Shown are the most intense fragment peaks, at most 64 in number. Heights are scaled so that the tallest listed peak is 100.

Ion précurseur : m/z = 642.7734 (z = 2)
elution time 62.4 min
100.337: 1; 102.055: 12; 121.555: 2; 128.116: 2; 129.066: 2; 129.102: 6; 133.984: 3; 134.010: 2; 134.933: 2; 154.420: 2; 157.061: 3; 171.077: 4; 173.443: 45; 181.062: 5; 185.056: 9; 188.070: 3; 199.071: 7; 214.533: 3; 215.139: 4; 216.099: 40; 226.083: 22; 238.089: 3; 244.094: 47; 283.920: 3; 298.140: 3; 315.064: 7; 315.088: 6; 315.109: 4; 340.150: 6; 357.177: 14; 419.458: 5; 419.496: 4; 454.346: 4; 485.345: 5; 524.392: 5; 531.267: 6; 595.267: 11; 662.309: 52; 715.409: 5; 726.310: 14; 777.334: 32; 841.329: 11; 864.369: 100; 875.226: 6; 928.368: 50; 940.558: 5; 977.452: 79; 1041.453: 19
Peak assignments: 102.055 [imm(E)] | 216.099 [a2] | 226.083 [b2-H2O] | 244.094 [b2] | 340.150 [b3-NH3] | 357.177 [b3] | 531.267 [y4-CH4SO] | 595.267 [y4] | 662.309 [y5-CH4SO] | 726.310 [y5] | 777.334 [y6-CH4SO] | 841.329 [y6] | 864.369 [y7-CH4SO] | 928.368 [y7] | 977.452 [y8-CH4SO] | 1041.453 [y8]
Call: NELSDMSRM[Oxidation]W (highly likely)
Modifications: oxidation on M9
Formula: C52H81N15O19S2
Bond coverage: 5 of 9
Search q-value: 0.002
Order taken from the database: N1-E2, S7-W10

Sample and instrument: Source species: Homo sapiens. The peptides were analyzed without enzymatic digestion. The peptides were measured on Orbitrap Fusion.